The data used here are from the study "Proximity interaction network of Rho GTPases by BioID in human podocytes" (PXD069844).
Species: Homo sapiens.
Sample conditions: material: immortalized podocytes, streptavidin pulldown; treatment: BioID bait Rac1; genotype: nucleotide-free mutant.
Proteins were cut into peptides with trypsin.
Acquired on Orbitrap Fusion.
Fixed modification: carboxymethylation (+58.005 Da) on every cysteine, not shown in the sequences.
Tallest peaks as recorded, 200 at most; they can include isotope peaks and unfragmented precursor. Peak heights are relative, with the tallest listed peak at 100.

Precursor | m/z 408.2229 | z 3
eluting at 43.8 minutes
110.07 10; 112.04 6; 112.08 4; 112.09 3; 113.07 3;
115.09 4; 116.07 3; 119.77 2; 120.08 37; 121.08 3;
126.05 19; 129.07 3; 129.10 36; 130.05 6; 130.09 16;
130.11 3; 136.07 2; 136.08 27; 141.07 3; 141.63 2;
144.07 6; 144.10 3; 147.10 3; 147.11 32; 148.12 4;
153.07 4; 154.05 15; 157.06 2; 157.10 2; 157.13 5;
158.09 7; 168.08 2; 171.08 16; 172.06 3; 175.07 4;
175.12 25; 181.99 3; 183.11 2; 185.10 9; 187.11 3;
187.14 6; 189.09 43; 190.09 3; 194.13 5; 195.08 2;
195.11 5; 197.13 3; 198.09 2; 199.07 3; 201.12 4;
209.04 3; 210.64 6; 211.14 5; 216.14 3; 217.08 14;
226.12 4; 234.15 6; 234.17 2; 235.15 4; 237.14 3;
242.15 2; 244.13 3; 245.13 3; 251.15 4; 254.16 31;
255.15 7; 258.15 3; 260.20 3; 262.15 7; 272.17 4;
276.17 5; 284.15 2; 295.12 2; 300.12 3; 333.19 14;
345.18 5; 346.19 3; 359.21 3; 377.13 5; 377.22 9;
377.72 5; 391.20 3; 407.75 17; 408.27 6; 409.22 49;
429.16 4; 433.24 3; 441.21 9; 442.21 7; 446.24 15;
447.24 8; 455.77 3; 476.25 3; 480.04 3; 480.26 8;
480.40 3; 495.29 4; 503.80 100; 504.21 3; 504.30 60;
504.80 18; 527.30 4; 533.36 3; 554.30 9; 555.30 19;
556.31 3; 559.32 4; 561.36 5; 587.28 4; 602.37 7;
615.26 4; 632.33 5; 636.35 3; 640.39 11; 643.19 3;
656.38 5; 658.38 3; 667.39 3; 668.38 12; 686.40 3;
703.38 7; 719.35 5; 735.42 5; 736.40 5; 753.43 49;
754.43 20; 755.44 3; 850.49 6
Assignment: SEPRPPISSPR 0.99
Error: +0.2 ppm
Intensity explained: 41%
Cleavages seen: 8 of 10
From protein: Rab11 family-interacting protein 1 (RAB11FIP1, Q6WKZ4)
Location: 521-531
Taxon: Homo sapiens
Neutral mass: 1221.647 Da
Assignments:
mz,ion
112.09,imm R-NH3
158.09,y1-NH3
175.12,y1
189.09,a2
190.09,a2 iso1
199.07,b2-H2O
217.08,b2
254.16,y2-H2O
255.15,y2-NH3
272.17,y2
284.15,b5 2+
359.21,y3
377.22,y7 2+
377.72,y7 2+ iso1
446.24,y4
447.24,y4 iso1
476.25,b9 2+
480.26,internal-EPRP
495.29,y9-NH3 2+
503.80,y9 2+
504.30,y9 2+ iso1
504.80,y9 2+ iso2
559.32,y5
656.38,y6
735.42,y7-H2O
736.40,y7-NH3
753.43,y7
754.43,y7 iso1
755.44,y7 iso2